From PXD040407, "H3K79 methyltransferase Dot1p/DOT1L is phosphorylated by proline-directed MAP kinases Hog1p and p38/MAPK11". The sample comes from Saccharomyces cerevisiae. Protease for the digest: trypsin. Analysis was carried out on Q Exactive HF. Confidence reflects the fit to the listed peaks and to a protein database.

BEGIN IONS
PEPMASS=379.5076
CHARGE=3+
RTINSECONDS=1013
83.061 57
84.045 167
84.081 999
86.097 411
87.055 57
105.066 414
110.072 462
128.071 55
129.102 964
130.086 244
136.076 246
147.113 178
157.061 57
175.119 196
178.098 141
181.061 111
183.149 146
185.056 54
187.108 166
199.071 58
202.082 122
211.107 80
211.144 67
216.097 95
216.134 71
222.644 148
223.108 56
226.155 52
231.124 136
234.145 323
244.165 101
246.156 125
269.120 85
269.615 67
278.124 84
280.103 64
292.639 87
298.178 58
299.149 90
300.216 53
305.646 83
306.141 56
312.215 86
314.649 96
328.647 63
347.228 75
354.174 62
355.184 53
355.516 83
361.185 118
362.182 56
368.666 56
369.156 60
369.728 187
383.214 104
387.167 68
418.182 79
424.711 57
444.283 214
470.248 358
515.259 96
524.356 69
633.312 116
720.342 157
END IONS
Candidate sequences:
* SQSNSYSHAR: 99%
Share of listed intensity explained: 22%
Cleavages seen: 7 of 9
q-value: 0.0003
Fragment ions: immonium H 110.072, y4 470.248, immonium Y 136.076, y1 175.119, immonium Q-NH3 84.045, y6 720.342, y2 246.156, y5 633.312, y3 383.214, b2 216.097, b2-NH3 199.071, immonium N 87.055